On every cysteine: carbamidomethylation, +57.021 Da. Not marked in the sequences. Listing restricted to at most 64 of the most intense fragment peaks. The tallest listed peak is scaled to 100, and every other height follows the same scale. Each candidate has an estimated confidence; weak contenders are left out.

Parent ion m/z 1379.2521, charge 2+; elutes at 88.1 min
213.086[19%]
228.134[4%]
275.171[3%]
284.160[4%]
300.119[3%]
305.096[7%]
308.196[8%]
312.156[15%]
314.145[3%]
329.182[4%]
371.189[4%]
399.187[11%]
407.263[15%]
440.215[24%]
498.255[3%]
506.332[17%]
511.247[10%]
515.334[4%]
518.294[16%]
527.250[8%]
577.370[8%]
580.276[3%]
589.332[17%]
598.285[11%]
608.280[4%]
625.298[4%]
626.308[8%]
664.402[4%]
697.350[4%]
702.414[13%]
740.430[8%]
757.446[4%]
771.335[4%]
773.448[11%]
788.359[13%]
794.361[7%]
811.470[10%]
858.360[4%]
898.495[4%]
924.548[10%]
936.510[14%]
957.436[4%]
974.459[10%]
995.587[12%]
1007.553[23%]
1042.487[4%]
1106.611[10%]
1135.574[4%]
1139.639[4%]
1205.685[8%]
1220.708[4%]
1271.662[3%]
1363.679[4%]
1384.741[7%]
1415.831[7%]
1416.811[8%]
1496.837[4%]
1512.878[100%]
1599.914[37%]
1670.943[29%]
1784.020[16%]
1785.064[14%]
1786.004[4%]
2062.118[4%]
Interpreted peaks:
275.171 y2
518.294 y5
589.332 y6
702.414 y7
773.448 y8
936.510 y9
1007.553 y10
1106.611 y11
1205.685 y12
1415.831 y14
1512.878 y15
1599.914 y16
1670.943 y17
1784.020 y18
284.160 b3
399.187 b4
498.255 b5
626.308 b6
697.350 b7
974.459 b9
794.361 b8-NH3
957.436 b9-NH3
213.086 int PD
228.134 int VQ
300.119 int SPD
308.196 int PPL
312.156 int PDV
314.145 int QAN
329.182 int LAGS
407.263 int PPLV
440.215 int PDVQ
506.332 int PPLVV
511.247 int PDVQA
577.370 int PPLVVA
625.298 int PDVQAN
Interpretation: VSPDVQANYLASPPLVVAYALAGSVQK
Reliability: 99%
Modifications: none
Precursor error: +5.4 ppm
Intensity explained: 73%
Bond coverage: 19 of 26
Protein match: Aconitate hydratase (SAMN04488557_3272, A0A1I7NSK1)
Position in protein: 547-573
Order taken from the database: V1-P3, N8-Y9, P14-L15, G23-V25, Q26-K27

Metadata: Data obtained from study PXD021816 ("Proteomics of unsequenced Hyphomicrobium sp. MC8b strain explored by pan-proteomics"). Organism: Hyphomicrobium sp. MC8b. The enzyme used for digestion was trypsin. What were the spectra measured on? Q Exactive HF.